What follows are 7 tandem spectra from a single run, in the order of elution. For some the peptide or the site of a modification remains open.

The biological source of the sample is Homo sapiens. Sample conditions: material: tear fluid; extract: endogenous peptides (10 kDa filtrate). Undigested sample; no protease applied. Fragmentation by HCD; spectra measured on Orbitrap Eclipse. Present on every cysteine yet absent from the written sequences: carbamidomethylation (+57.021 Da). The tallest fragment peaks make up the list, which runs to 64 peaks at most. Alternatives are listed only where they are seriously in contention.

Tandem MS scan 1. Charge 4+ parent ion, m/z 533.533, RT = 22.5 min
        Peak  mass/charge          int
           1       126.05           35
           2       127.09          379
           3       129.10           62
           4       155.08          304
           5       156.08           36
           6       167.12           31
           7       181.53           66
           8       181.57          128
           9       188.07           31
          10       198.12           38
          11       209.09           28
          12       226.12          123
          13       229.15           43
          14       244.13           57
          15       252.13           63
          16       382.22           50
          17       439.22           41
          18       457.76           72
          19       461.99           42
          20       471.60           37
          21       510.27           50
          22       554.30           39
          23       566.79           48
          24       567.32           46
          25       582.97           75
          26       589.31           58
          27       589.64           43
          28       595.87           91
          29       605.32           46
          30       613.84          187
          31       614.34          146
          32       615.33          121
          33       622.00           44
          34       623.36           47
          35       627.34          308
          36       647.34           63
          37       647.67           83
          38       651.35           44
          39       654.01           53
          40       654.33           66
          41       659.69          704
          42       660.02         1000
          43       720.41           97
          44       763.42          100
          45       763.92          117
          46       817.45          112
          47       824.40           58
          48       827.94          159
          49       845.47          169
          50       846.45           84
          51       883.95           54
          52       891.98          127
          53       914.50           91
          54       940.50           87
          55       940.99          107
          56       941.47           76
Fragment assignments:
- 244.13: y2 +PQ
- 554.30: y5 +PGR
- 651.35: y6 +P
- 845.47: y8 +PP
- 613.84: y11 2+ +PQR
- 763.42: y14 2+ +GNK
- 827.94: y15 2+ +E
- 891.98: y16 2+ +Q
- 940.50: y17 2+ +P
- 627.34: y17 3+
- 659.69: y18 3+ +P
- 155.08: b2 +GP
- 252.13: b3 +P
- 226.12: y2-H2O
- 605.32: y11-NH3 2+
- 127.09: a2
- 660.02: y18 3+ 13C
- 763.92: y14 2+ 13C
Suggested sequence: GPPPQEGNKPQRPPPPGRPQ (confidence 0.99)
Mods: none
Molecular formula: C93H147N31O27
Theoretical neutral mass: 2130.1083 Da
Share of listed intensity explained: 62%
Source protein: Basic salivary proline-rich protein 3 (PRB3, Q04118)

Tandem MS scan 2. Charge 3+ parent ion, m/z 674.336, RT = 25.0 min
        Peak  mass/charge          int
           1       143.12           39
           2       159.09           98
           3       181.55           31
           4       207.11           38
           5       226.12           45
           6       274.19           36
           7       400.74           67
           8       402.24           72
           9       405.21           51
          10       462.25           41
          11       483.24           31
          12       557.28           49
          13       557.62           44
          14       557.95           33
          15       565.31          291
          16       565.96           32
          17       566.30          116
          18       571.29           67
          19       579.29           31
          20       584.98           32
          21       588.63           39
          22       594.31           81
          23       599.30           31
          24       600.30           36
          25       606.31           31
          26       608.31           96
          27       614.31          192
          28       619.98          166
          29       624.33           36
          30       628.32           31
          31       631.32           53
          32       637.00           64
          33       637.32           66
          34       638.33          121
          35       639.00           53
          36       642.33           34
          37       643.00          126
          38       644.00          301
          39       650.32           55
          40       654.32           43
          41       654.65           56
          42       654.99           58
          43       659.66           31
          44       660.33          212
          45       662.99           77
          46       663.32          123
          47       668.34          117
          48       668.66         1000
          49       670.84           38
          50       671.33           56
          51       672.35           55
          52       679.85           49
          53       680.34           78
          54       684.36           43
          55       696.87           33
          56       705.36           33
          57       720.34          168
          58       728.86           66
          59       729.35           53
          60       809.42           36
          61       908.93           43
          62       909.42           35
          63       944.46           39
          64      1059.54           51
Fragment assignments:
- 565.31: y4
- 680.34: y5 +D
- 671.33: b10 2+
- 728.86: b11 2+ +D
- 720.34: b11-NH3 2+
- 143.12: a2
- 668.34: prec-H2O 3+
- 668.66: prec-NH3 3+
- 159.09: immonium W
Suggested sequence: VAWRNRCQNRDVRQY (confidence 0.60)

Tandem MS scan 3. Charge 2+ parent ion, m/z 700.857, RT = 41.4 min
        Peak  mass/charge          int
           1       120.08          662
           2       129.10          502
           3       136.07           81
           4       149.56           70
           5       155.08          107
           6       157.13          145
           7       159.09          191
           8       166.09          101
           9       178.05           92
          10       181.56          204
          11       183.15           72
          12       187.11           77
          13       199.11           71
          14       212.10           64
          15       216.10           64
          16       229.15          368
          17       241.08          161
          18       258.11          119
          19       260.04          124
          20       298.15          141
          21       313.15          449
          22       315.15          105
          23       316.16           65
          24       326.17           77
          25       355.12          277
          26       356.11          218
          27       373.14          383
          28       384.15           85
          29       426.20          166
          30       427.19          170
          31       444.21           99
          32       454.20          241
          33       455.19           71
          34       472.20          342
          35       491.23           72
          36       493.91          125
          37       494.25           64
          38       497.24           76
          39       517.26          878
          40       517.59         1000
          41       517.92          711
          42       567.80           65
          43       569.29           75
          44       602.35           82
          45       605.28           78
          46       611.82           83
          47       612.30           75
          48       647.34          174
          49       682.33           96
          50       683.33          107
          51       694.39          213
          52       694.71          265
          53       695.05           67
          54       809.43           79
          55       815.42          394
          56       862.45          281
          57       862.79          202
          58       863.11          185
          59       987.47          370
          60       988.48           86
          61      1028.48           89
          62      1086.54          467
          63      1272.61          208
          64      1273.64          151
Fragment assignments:
- 605.28: y5
- 815.42: y7 +LP
- 987.47: y9 +GD
- 1086.54: y10 +V
- 1272.61: y11 +W
- 159.09: immonium W
Suggested sequence: KWVGDLPNGRVC (confidence 0.90)
Mods: only the fixed ones
Molecular formula: C61H97N19O17S
Theoretical neutral mass: 1399.7031 Da
Share of listed intensity explained: 13%
Source protein: Mucin-like protein 1 (MUCL1, Q96DR8)

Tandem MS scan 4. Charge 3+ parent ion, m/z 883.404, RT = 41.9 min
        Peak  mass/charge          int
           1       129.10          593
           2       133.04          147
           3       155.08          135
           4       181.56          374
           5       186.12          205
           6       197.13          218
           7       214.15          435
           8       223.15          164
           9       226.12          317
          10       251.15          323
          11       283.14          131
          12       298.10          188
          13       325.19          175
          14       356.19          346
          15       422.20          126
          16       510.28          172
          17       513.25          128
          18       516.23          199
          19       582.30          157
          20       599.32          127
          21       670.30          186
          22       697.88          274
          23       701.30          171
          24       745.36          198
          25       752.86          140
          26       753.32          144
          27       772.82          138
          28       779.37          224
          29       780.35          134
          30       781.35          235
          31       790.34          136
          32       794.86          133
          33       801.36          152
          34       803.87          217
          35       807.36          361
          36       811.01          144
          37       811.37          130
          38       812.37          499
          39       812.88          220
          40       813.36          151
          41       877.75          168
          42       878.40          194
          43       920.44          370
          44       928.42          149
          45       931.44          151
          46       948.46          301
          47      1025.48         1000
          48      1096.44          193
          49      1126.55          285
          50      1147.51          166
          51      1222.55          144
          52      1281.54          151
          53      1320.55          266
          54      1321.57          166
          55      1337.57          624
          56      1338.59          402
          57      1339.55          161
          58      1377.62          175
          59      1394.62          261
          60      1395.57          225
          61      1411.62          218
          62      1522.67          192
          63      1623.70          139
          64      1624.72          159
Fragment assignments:
- 516.23: y4
- 701.30: y6 +NA
- 928.42: y9 +GAV
- 1025.48: y10 +P
- 513.25: y10 2+
- 1126.55: y11 +T
- 356.19: b3 +QIN
- 599.32: b5 +SR
- 948.46: b7 +YW
- 1222.55: b9 +CN
- 1337.57: b10 +D
- 1522.67: b12 +GK
- 812.37: b13 2+ +T
- 582.30: b5-NH3
- 745.36: b6-NH3
- 931.44: b7-NH3
- 1320.55: b10-NH3
- 753.32: b12-NH3 2+
- 803.87: b13-NH3 2+
- 214.15: a2
- 877.75: prec-NH3 3+
- 226.12: internal PGA
- 325.19: internal PGAV
- 133.04: immonium C(cam)
Suggested sequence: QINSRYWCNDGKTPGAVNACHLS (confidence 0.90)
Mods: only the fixed ones
Molecular formula: C111H170N36O36S2
Theoretical neutral mass: 2647.2020 Da
Share of listed intensity explained: 44%
Source protein: Lysozyme C (LYZ, P61626)

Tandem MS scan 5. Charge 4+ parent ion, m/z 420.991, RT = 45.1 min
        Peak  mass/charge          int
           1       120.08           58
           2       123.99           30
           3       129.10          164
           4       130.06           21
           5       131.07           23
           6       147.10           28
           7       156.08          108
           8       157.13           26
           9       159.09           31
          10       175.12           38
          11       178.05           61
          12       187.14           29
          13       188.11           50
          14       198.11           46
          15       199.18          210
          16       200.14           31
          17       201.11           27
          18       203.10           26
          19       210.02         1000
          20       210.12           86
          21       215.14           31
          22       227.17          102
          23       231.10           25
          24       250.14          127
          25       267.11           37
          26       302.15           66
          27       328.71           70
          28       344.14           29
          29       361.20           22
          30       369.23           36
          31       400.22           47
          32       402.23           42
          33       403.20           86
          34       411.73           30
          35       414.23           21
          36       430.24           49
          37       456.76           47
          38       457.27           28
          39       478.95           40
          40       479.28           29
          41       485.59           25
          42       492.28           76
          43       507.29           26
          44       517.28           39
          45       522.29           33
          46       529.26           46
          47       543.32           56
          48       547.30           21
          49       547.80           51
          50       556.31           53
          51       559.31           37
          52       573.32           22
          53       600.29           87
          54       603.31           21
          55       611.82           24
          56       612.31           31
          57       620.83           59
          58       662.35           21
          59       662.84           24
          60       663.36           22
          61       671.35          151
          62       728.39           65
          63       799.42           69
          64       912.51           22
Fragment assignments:
- 156.08: y1 +H
- 344.14: y3 +GM
- 600.29: y6 +AGK
- 728.39: y7 +K
- 799.42: y8 +A
- 400.22: y8 2+
- 912.51: y9 +L
- 456.76: y9 2+
- 492.28: y10 2+ +A
- 556.31: y11 2+ +Q
- 620.83: y12 2+ +E
- 671.35: y13 2+ +T
- 485.59: y14 3+ +L
- 227.17: b2 +IL
- 547.80: y11-NH3 2+
- 611.82: y12-H2O 2+
- 612.31: y12-NH3 2+
- 662.35: y13-H2O 2+
- 662.84: y13-NH3 2+
- 199.18: a2
- 457.27: internal LLTE
Suggested sequence: ILLTEQALAKAGKGMH (confidence 0.99)
Mods: none
Molecular formula: C74H129N21O21S
Theoretical neutral mass: 1679.9393 Da
Share of listed intensity explained: 32%
Source protein: Extracellular glycoprotein lacritin (LACRT, Q9GZZ8)

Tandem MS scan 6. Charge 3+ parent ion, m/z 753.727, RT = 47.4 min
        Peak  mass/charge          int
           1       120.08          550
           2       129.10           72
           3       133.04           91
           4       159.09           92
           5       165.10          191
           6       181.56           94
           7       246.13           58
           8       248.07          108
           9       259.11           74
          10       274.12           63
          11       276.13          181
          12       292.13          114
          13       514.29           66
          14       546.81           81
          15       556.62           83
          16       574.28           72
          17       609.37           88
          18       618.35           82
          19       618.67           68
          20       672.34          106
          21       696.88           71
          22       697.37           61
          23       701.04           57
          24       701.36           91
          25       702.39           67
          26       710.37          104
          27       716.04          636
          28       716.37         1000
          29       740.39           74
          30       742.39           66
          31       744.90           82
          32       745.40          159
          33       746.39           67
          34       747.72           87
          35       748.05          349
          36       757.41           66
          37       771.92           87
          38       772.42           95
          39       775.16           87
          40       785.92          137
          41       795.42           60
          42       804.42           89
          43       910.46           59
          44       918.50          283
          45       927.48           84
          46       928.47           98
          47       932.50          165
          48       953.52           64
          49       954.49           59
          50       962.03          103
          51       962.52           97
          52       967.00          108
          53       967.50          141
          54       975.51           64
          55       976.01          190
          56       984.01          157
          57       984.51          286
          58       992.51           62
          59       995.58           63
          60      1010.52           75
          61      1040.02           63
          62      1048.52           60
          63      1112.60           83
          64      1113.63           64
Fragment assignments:
- 292.13: y2 +CI
- 672.34: y6
- 984.51: y9 +VRG
- 1112.60: y10 +K
- 757.41: y13 2+ +NMR
- 992.51: y16 2+ +WQR
- 276.13: b2 +FQ
- 574.28: b8 2+
- 274.12: y2-H2O
- 967.50: y9-NH3
- 984.01: y16-NH3 2+
- 259.11: b2-NH3
- 785.92: b12-NH3 2+
- 932.50: b15-NH3 2+
- 975.51: b16-H2O 2+
- 976.01: b16-NH3 2+
- 747.72: prec-H2O 3+
- 748.05: prec-NH3 3+
- 120.08: immonium F
- 133.04: immonium C(cam)
- 159.09: immonium W
Suggested sequence: FQWQRNMRKVRGPPVSCI (confidence 0.90)
Mods: only the fixed ones
Molecular formula: C99H159N33O24S2
Theoretical neutral mass: 2258.1677 Da
Share of listed intensity explained: 37%
Source protein: Lactotransferrin (LTF, P02788)

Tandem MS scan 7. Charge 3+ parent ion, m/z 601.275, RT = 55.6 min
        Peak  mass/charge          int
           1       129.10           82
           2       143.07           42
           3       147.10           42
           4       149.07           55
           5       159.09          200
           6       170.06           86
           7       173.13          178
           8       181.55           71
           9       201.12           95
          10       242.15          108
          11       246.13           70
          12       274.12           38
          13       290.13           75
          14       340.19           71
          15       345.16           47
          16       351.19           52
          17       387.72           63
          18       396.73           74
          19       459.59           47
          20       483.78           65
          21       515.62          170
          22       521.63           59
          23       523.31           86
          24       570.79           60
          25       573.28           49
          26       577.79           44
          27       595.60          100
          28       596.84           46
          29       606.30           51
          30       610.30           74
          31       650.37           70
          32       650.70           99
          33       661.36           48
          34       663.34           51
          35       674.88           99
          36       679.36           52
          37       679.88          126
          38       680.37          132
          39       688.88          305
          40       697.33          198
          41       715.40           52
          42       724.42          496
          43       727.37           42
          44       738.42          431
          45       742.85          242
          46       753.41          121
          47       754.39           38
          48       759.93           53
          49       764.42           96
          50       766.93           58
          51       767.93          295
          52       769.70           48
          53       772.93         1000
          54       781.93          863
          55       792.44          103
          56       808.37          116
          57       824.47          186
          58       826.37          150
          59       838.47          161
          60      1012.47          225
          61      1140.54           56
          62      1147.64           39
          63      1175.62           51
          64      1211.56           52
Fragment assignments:
- 610.30: y5
- 697.33: y6 +S
- 826.37: y7 +E
- 1012.47: y8 +W
- 1140.54: y9 +K
- 1211.56: y10 +A
- 606.30: y10 2+
- 742.85: y12 2+ +CL
- 808.37: y13 2+ +M
- 290.13: a2
- 595.60: prec-NH3 3+
- 159.09: immonium W
Suggested sequence: WMCLAKWESGYNTR (confidence 0.99)
Mods: only the fixed ones
Molecular formula: C80H116N22O22S2
Theoretical neutral mass: 1800.8076 Da
Share of listed intensity explained: 18%
Source protein: Lysozyme C (LYZ, P61626)